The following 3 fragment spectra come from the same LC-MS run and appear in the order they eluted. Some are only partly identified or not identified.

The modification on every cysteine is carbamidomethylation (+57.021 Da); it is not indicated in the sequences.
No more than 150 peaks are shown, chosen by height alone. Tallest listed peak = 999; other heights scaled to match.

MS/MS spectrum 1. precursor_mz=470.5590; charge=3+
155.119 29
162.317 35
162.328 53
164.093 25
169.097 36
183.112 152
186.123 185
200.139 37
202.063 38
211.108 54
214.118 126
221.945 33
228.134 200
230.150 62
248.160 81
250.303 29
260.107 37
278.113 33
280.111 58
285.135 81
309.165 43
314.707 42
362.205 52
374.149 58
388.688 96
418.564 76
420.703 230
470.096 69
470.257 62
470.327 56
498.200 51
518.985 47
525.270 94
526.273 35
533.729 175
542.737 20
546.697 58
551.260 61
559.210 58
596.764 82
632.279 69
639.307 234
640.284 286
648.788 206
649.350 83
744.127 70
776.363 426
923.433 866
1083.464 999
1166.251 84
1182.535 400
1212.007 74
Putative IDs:
* LNVCFHNYNTK, 0.99
Ions assigned: y_2 at 248.160, y_3 at 362.205, y_4 at 525.270, y_5 at 639.307, y_6 at 776.363, y_6 2+ at 388.688, y_7 at 923.433, y_8 at 1083.464, y_9 at 1182.535, y_10 2+ at 648.788, b_2 at 228.134, b_10 2+ at 632.279, y_2-H2O at 230.150, y_8-NH3 2+ at 533.729, y_10-NH3 2+ at 640.284, b_2-NH3 at 211.108, a_2 at 200.139, NV-CO internal at 186.123, NV internal at 214.118, VC internal at 260.107, NY internal at 278.113, FH internal at 285.135, NVC internal at 374.149, CFHN internal at 559.210, y_4 13C at 526.273

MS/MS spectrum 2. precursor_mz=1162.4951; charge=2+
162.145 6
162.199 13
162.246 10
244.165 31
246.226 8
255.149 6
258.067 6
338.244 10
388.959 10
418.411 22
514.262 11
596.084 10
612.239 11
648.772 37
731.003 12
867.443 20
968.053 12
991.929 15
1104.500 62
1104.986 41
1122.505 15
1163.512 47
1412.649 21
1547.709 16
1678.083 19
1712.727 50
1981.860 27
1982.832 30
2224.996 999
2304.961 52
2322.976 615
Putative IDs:
* WLAAGRPDESAEEGQDGSGS[Phospho]PK, 0.45
* WLAAGRPDESAEEGQDGS[Phospho]GSPK, 0.10
Localization is not certain.
Ions assigned for the leading candidate: y_2 at 244.165, y_6 at 612.239, b_8 at 867.443, b_13 at 1412.649, b_16 at 1712.727, y_6-H3PO4 at 514.262, b_20-H3PO4 at 1982.832, b_20-H3PO4 2+ at 991.929

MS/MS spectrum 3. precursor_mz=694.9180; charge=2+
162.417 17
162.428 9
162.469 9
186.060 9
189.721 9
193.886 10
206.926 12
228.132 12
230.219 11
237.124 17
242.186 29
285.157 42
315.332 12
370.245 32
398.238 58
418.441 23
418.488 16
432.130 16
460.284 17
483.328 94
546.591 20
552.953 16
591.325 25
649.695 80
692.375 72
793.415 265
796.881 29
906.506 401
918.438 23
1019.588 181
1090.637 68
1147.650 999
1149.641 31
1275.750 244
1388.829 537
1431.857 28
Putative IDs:
* LKGAILTTMLATR, 0.99
Ions assigned: y_4 at 460.284, y_5 at 591.325, y_6 at 692.375, y_7 at 793.415, y_8 at 906.506, y_9 at 1019.588, y_10 at 1090.637, y_11 at 1147.650, y_12 at 1275.750, b_2 at 242.186, b_4 at 370.245, b_5 at 483.328, p at 1388.829

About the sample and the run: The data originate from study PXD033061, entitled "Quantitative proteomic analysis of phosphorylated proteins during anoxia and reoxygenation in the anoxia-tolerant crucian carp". The sample was sourced from Carassius carassius. The study asks how protein phosphorylation in the brain and liver of the anoxia-tolerant crucian carp changes during anoxia and reoxygenation. Fish were kept 5 days in normoxia, 5 days in anoxia, or 5 days in anoxia followed by 1 day of reoxygenation, and phosphopeptides were quantified label-free. This deposit holds only brain runs. Sample details: material: brain; extract: phosphopeptides (TiO2 enrichment). Proteins were proteolysed with trypsin. Acquired on Q Exactive.